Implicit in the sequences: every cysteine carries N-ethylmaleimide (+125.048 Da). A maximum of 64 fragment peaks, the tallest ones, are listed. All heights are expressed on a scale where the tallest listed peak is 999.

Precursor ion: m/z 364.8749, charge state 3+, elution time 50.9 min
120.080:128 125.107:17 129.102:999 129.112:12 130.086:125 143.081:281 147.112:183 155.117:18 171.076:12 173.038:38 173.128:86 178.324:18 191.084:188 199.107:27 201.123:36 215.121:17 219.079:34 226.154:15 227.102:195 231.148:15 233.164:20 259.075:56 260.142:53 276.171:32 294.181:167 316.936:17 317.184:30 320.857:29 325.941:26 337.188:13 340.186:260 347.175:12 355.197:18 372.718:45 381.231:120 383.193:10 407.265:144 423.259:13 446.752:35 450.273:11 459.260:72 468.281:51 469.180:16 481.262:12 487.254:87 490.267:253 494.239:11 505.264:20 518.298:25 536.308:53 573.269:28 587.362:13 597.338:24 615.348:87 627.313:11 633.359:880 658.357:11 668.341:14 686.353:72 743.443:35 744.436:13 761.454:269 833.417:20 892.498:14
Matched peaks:
  147.11 y1
  294.18 y2
  407.27 y3
  536.31 y4
  633.36 y5
  317.18 y5^2
  761.45 y6
  381.23 y6^2
  892.50 y7
  446.75 y7^2
  490.27 y8^2
  201.12 b2
  686.35 b6
  129.10 y1-18
  130.09 y1-17
  276.17 y2-18
  518.30 y4-18
  260.14 y4-17^2
  615.35 y5-18
  743.44 y6-18
  372.72 y6-17^2
  481.26 y8-18^2
  668.34 b6-18
  173.13 a2
  658.36 a6
  191.08 internal SM-28
  199.11 internal PE-28
  219.08 internal SM
  226.15 internal KP
  227.10 internal PE
  337.19 internal KPE-18
  340.19 internal PEL
  347.18 internal SMK
  355.20 internal KPE
  468.28 internal KPEL
  487.25 internal PELF
  120.08 imm F
Candidate peptides:
#1 LSMKPELFK [0.99]
Chemical formula: C51H85N11O13S
Monoisotopic mass: 1091.6049 Da
Precursor error: -1.9 ppm
Bonds covered: 8 of 8
Precursor neutral mass: 1091.603 Da

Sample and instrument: Species in the dataset: Yarrowia lipolytica and Rhodotorula toruloides. Recorded for this sample: strain: IFO0880; material: cells; method: label-free data-dependent acquisition, Orbitrap Fusion Lumos. Digestion protease: trypsin. These are HCD spectra.